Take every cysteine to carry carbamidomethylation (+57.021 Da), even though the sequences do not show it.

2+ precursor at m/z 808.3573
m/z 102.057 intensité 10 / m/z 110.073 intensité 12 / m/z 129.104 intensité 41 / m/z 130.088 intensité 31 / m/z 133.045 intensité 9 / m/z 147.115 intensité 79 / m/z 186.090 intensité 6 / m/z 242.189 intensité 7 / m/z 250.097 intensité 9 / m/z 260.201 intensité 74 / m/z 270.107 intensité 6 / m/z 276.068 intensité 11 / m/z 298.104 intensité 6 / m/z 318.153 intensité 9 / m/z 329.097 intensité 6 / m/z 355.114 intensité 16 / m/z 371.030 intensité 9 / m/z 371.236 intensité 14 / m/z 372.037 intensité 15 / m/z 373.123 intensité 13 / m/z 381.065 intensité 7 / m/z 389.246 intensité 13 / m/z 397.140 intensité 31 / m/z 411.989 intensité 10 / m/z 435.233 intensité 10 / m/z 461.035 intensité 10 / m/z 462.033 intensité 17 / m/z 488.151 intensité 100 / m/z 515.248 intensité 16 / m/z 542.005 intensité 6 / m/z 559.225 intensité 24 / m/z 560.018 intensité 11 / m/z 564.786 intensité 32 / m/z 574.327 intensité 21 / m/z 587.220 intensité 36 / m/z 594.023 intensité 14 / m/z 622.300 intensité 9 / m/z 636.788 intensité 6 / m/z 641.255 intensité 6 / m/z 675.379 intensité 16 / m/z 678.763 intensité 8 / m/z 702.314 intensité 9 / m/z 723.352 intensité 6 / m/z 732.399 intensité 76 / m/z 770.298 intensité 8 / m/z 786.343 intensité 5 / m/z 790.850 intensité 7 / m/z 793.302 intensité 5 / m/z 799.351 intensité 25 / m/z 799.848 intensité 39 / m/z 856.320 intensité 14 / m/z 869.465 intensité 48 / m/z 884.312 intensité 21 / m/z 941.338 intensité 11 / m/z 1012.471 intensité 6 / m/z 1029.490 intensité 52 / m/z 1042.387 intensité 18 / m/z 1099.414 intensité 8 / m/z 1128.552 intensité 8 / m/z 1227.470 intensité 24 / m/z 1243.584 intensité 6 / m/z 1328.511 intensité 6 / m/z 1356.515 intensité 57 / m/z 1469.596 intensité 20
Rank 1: (-17.03)-QTCDVCHGTGQEIK
Estimated confidence: near certain
Modifications: cyclisation to pyroglutamate on the N-terminus; Molecular formula: C64H102N20O25S2; Monoisotopic mass: 1614.6766 Da; Backbone bonds with an ion: 12 of 13; Precursor neutral mass: 1614.700 Da; Stretches of unproven order: Q1-T2
Annotated peaks:
immonium E: 102.057
immonium H: 110.073
y1-H2O: 129.104
y1-NH3: 130.088
immonium C(cam): 133.045
y1: 147.115
internal GQ: 186.090
y2-H2O: 242.189
y2: 260.201
internal CH-CO: 270.107
internal CD: 276.068
internal CH: 298.104
b3-H2O: 355.114
y3-H2O: 371.236
b3: 373.123
y3: 389.246
y8++: 435.233
b4: 488.151
y9++: 515.248
a5: 559.225
y10++: 564.786
y5: 574.327
b5: 587.220
y11++: 622.300
y6: 675.379
b12++: 678.763
y12++: 702.314
y7: 732.399
precursor-H2O++: 799.351
precursor-NH3++: 799.848
a7: 856.320
y8: 869.465
b7: 884.312
b8: 941.338
y9-NH3: 1012.471
y9: 1029.490
b9: 1042.387
b10: 1099.414
y10: 1128.552
b11: 1227.470
y11: 1243.584
a12: 1328.511
b12: 1356.515
b13: 1469.596

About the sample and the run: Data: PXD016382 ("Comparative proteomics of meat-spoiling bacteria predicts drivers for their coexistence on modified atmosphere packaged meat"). Conditions of this sample: material: bacterial cells; medium: meat simulation medium; time: exponential growth phase. Digestion: trypsin. Run on Q Exactive HF-X, fragmented with HCD.